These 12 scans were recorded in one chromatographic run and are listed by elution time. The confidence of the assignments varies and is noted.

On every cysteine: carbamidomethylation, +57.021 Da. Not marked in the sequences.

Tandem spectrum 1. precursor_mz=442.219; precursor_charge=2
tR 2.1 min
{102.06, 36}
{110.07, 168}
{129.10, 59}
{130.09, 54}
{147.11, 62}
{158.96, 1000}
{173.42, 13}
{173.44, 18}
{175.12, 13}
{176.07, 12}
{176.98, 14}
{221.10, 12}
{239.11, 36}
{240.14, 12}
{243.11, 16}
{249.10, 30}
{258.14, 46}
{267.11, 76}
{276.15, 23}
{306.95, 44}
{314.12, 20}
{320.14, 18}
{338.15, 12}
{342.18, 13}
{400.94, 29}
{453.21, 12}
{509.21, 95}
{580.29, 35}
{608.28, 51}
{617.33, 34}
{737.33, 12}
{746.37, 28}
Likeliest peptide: HEAEEIR (confidence 0.35); alternatively HEELAER (confidence 0.15); alternatively something else (confidence 0.50)
The fragments do not clearly separate these candidates.
Peaks accounted for (first sequence): 175.12 y1 | 617.33 y5 | 746.37 y6 | 267.11 b2 | 338.15 b3 | 249.10 b2-H2O | 320.14 b3-H2O | 239.11 a2 | 102.06 E immonium | 110.07 H immonium

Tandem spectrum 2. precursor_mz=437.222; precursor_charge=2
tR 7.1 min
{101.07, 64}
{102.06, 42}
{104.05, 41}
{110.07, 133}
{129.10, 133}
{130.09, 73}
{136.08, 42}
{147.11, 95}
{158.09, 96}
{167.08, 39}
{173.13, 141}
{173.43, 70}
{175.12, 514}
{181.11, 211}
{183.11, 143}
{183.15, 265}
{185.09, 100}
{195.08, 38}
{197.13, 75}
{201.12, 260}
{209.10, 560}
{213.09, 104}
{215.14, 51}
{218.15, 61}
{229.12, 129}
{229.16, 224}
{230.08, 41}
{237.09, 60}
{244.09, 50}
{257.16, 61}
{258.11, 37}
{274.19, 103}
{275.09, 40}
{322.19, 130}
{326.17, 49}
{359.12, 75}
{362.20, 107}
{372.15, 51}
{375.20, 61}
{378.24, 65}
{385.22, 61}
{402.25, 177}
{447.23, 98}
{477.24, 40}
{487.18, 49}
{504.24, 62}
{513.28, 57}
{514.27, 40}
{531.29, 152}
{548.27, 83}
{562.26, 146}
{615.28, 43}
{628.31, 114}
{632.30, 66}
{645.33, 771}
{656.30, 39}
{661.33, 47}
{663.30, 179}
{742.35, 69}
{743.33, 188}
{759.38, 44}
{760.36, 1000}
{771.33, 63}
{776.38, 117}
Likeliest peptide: PLDADGSAK (confidence 0.99)
Backbone bonds with an ion: 7 of 8 | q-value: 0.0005 | Source protein: Inositol-tetrakisphosphate 1-kinase 1 (ITPK1, Q9SBA5) | Taxon: Arabidopsis thaliana
Peaks accounted for: 147.11 y1 | 218.15 y2 | 362.20 y4 | 477.24 y5 | 548.27 y6 | 663.30 y7 | 776.38 y8 | 326.17 b3 | 129.10 y1-H2O | 130.09 y1-NH3 | 201.12 y2-NH3 | 183.15 a2

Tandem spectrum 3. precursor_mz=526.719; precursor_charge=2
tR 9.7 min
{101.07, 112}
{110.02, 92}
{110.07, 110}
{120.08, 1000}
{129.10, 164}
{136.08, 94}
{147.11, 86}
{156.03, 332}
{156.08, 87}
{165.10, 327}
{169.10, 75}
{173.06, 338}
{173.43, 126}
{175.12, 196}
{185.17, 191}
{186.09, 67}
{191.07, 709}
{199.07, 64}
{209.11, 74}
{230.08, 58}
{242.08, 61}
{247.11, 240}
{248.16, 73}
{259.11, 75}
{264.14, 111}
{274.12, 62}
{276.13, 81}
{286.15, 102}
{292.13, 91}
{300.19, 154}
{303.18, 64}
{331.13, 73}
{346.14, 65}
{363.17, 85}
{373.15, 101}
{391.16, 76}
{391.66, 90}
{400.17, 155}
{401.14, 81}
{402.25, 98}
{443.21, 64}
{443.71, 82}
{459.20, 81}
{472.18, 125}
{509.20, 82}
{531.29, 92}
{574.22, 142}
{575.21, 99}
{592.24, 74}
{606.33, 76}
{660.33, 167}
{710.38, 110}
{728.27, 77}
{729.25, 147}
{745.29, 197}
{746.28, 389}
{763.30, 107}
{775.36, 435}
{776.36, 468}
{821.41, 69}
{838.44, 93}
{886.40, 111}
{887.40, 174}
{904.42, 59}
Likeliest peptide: QYANDNGVDG (confidence 0.99)
Backbone bonds with an ion: 5 of 9 | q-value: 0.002 | Source protein: Immunoglobulin G-binding protein G (spg, P06654) | Taxon: Streptococcus sp. | Specificity: one end was not made by the enzyme
Peaks accounted for: 191.07 y2 | 292.13 b2 | 363.17 b3 | 592.24 b5 | 763.30 b7 | 173.06 y2-H2O | 274.12 b2-H2O | 459.20 b4-H2O | 574.22 b5-H2O | 575.21 b5-NH3 | 745.29 b7-H2O | 746.28 b7-NH3 | 101.07 a1 | 264.14 a2 | 136.08 Y immonium

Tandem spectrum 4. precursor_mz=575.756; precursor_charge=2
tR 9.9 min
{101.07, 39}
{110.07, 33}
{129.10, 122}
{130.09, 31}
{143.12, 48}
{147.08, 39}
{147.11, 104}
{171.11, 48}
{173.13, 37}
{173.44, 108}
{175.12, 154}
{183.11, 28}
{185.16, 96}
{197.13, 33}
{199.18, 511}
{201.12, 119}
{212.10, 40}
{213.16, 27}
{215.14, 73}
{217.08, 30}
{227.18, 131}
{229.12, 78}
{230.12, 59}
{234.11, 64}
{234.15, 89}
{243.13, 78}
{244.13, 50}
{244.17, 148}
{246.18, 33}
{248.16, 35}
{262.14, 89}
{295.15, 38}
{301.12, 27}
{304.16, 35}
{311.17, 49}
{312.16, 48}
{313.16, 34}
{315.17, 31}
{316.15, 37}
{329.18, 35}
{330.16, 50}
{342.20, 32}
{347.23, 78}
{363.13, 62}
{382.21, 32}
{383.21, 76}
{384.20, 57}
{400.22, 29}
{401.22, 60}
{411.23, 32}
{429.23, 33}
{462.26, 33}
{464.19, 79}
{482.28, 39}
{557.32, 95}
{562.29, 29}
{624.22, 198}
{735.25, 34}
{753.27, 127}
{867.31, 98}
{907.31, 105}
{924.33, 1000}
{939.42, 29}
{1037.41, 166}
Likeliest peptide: ILGNECCER (confidence 0.99)
Backbone bonds with an ion: 8 of 8 | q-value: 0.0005 | Specificity: one end was not made by the enzyme
Peaks accounted for: 175.12 y1 | 304.16 y2 | 464.19 y3 | 624.22 y4 | 753.27 y5 | 867.31 y6 | 924.33 y7 | 1037.41 y8 | 227.18 b2 | 735.25 y5-H2O | 907.31 y7-NH3 | 199.18 a2 | 143.12 int LG-CO | 171.11 int LG | 301.12 int GNE

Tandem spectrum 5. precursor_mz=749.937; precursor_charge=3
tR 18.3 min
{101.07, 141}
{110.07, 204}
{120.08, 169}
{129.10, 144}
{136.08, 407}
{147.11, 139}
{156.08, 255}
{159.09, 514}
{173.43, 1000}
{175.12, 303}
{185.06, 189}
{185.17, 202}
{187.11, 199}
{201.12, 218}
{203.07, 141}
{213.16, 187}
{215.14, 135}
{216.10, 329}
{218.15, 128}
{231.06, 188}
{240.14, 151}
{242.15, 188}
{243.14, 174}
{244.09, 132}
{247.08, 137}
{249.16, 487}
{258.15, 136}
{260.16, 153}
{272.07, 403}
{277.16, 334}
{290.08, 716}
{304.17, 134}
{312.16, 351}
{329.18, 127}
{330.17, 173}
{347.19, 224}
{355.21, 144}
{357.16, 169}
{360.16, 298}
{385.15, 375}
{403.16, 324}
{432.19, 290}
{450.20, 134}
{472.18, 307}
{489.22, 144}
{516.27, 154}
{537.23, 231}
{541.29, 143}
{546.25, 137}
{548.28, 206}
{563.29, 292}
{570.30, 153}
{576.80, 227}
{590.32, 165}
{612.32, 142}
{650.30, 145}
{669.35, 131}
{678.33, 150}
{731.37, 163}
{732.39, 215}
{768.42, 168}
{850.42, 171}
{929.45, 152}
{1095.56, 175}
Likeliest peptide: DDNDDDDDEEEFDDMKER as its M+1 isotope (confidence 0.55); alternatively something else (confidence 0.45)
Peaks accounted for: 175.12 y1 | 304.17 y2 | 563.29 y4 | 678.33 y5 | 231.06 b2 | 203.07 a2 | 120.08 F immonium

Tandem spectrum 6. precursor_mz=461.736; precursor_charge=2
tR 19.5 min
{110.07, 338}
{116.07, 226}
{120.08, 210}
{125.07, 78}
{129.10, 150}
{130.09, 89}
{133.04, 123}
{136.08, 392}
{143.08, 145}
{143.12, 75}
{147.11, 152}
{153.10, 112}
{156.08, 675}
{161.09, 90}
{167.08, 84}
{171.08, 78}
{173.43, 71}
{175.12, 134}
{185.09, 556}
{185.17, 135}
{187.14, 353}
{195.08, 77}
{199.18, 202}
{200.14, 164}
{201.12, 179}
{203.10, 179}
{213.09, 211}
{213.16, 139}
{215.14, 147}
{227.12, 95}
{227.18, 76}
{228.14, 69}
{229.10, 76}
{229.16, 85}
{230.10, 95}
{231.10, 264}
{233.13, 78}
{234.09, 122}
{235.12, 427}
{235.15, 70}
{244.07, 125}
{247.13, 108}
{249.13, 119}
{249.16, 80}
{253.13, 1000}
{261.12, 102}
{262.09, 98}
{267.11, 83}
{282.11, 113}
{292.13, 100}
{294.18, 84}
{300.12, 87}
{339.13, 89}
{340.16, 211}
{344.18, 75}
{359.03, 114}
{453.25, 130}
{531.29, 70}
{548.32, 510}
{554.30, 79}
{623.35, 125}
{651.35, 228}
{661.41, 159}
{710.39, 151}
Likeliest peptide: DPSGLLSPH (confidence 0.99)
Backbone bonds with an ion: 6 of 8 | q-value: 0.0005 | Specificity: one end was not made by the enzyme
Peaks accounted for: 156.08 y1 | 253.13 y2 | 340.16 y3 | 453.25 y4 | 623.35 y6 | 710.39 y7 | 213.09 b2 | 300.12 b3 | 235.12 y2-H2O | 548.32 y5-H2O | 195.08 b2-H2O | 282.11 b3-H2O | 339.13 b4-H2O | 185.09 a2 | 110.07 H immonium

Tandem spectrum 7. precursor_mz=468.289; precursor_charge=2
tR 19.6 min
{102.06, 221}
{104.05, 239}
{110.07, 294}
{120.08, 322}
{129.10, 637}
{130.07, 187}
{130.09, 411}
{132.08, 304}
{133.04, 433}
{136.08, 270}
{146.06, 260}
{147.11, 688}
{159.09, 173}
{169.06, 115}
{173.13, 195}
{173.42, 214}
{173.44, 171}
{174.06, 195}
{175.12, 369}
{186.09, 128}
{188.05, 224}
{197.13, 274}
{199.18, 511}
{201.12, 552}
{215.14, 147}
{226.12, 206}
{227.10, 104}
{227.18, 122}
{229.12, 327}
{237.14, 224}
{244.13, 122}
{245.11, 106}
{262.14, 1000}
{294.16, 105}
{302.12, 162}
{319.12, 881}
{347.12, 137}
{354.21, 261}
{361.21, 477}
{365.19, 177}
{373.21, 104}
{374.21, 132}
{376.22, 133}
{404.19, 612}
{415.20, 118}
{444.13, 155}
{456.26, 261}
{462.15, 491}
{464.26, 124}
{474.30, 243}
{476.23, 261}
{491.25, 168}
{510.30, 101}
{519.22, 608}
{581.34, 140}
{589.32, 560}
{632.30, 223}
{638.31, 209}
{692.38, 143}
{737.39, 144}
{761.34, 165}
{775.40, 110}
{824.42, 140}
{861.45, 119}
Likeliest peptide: ILQAGVHVV (confidence 0.70); alternatively something else (confidence 0.30)
Peaks accounted for: 354.21 y3 | 510.30 y5 | 581.34 y6 | 227.18 b2 | 692.38 y7-NH3 | 199.18 a2 | 110.07 H immonium

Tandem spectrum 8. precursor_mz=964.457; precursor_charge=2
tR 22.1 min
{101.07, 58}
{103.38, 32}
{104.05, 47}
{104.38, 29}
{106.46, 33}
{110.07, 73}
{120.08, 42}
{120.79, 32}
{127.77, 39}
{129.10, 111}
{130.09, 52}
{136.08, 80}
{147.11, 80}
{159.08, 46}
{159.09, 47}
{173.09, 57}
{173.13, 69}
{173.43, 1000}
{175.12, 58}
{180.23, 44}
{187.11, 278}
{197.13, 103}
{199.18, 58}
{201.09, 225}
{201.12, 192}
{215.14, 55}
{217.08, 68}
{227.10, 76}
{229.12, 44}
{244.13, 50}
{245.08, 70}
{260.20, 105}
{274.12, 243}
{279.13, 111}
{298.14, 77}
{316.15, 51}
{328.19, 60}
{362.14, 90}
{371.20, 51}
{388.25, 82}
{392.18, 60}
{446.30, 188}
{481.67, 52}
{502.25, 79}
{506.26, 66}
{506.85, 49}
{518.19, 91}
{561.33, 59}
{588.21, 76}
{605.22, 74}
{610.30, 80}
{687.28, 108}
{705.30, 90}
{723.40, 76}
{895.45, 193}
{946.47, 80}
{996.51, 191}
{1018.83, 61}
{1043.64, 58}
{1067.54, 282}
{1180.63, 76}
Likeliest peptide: AEMSSAGNLATGDYTAAAVK (confidence 0.90)
Backbone bonds with an ion: 8 of 19 | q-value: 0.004 | Specificity: one end was not made by the enzyme
Peaks accounted for: 147.11 y1 | 388.25 y4 | 723.40 y7 | 895.45 y9 | 996.51 y10 | 1067.54 y11 | 1180.63 y12 | 201.09 b2 | 129.10 y1-H2O | 130.09 y1-NH3 | 173.09 a2 | 104.05 M immonium | 136.08 Y immonium

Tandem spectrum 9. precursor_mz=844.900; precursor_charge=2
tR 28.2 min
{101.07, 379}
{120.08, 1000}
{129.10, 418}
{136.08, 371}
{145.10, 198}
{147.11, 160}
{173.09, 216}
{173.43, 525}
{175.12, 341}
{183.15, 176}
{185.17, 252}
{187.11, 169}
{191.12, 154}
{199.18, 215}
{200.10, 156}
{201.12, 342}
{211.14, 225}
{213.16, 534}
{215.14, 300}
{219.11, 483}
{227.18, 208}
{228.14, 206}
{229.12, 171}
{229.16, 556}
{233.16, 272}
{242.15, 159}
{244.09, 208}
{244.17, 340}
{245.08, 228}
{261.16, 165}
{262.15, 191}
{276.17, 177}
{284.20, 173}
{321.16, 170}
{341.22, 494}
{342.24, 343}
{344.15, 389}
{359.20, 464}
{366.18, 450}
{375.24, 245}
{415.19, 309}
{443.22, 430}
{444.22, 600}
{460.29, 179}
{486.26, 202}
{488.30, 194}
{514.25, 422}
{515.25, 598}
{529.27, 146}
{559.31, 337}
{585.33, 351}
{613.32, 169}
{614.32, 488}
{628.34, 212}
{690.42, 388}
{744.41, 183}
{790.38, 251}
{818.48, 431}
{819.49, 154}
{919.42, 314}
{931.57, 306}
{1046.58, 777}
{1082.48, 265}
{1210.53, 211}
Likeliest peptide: FAFIQYEAQEDATR (confidence 0.99)
Backbone bonds with an ion: 8 of 13 | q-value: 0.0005 | Specificity: one end was not made by the enzyme
Peaks accounted for: 175.12 y1 | 276.17 y2 | 790.38 y7 | 919.42 y8 | 1082.48 y9 | 1210.53 y10 | 219.11 b2 | 366.18 b3 | 444.22 y4-H2O | 191.12 a2 | 101.07 Q immonium | 120.08 F immonium | 136.08 Y immonium

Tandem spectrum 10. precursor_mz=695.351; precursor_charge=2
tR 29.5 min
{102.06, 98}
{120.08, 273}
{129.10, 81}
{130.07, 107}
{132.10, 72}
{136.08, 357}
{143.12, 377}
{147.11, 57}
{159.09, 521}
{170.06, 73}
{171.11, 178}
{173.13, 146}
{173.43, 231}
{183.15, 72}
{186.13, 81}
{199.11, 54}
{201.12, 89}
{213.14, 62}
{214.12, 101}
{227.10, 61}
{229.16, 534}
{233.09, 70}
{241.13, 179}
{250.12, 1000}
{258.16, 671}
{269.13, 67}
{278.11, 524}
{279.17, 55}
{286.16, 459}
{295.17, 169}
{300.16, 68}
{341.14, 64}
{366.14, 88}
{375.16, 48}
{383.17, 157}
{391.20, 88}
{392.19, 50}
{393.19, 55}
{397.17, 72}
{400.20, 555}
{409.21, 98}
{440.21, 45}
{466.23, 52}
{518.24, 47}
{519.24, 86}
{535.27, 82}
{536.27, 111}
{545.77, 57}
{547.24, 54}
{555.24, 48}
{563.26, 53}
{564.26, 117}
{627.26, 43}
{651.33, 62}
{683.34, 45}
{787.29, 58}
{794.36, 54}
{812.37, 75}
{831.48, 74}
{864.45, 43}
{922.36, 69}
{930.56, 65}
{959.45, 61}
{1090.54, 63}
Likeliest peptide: GLEPENVDKEFL (confidence 0.70); alternatively something else (confidence 0.30)
Peaks accounted for: 132.10 y1 | 279.17 y2 | 651.33 y5 | 864.45 y7 | 1090.54 y9 | 545.77 y9++ | 171.11 b2 | 300.16 b3 | 143.12 a2 | 102.06 E immonium | 120.08 F immonium

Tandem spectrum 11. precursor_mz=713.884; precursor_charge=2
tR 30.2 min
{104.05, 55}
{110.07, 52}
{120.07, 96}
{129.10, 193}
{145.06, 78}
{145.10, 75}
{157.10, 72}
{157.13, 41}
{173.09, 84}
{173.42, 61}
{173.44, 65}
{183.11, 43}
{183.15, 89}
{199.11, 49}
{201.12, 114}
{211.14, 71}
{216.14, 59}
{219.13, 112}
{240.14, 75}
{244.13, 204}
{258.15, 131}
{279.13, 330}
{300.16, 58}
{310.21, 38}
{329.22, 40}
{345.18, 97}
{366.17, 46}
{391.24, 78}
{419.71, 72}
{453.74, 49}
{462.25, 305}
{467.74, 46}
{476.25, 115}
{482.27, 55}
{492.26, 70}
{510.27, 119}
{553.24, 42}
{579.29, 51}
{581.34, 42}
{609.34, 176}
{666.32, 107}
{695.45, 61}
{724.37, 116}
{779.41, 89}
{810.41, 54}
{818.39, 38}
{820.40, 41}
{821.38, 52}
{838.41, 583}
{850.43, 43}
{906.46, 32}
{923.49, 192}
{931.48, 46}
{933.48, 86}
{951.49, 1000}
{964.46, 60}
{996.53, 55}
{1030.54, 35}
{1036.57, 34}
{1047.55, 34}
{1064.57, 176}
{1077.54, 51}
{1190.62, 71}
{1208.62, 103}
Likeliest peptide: TALSHVDNLISGVT (confidence 0.99)
Backbone bonds with an ion: 9 of 13 | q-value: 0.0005 | Specificity: one end was not made by the enzyme
Peaks accounted for: 120.07 y1 | 219.13 y2 | 173.09 b2 | 510.27 b5 | 609.34 b6 | 724.37 b7 | 838.41 b8 | 419.71 b8++ | 951.49 b9 | 476.25 b9++ | 1064.57 b10 | 1208.62 b12 | 201.12 y2-H2O | 258.15 y3-H2O | 345.18 y4-H2O | 492.26 b5-H2O | 820.40 b8-H2O | 821.38 b8-NH3 | 933.48 b9-H2O | 467.74 b9-NH3++ | 1047.55 b10-NH3 | 1190.62 b12-H2O | 145.10 a2 | 482.27 a5 | 581.34 a6 | 810.41 a8 | 923.49 a9 | 129.10 int GV-CO | 145.06 int SG | 157.10 int GV | 244.13 int SGV | 110.07 H immonium

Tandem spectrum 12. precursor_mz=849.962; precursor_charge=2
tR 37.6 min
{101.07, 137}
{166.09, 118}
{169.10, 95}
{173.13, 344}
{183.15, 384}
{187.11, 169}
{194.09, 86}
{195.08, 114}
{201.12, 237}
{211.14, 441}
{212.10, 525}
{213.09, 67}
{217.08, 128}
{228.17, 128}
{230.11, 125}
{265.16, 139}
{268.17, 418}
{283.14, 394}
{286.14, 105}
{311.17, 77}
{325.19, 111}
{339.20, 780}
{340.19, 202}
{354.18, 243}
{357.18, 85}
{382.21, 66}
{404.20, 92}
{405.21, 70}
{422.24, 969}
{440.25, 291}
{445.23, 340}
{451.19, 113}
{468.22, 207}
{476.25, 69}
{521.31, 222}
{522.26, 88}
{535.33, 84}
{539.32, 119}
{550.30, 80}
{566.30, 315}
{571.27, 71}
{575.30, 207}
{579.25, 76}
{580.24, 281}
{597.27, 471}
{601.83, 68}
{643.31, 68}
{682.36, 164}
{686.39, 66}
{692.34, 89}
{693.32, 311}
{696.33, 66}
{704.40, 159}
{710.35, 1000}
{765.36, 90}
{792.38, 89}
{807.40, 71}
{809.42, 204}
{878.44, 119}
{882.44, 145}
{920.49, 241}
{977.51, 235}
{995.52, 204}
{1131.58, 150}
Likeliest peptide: VSVPGQANELPLQTVF (confidence 0.45); alternatively VSVPGQANELPIQTVF (confidence 0.45)
The I/L forms fit the peaks equally well.
Peaks accounted for (first sequence): 166.09 y1 | 265.16 y2 | 704.40 y6 | 187.11 b2 | 440.25 b5 | 882.44 b9 | 995.52 b10 | 476.25 y4-H2O | 686.39 y6-H2O | 169.10 b2-H2O | 268.17 b3-H2O | 422.24 b5-H2O | 550.30 b6-H2O | 977.51 b10-H2O | 283.14 int PGQ | 339.20 int PLQ | 340.19 int ELP | 354.18 int PGQA | 357.18 int NEL | 382.21 int VPGQ | 468.22 int PGQAN | 539.32 int PLQTV | 597.27 int PGQANE | 101.07 Q immonium

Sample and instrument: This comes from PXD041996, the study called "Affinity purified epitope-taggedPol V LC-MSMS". organism=Arabidopsis thaliana. Anti-FLAG affinity purification of Pol V from T87 cells, anion exchange, filter-aided urea/IAA processing, trypsin digestion; C18 nanoLC 60 min gradient, Q Exactive data-dependent top 10 HCD. enzyme=trypsin. Recorded with HCD fragmentation (instrument: Q Exactive).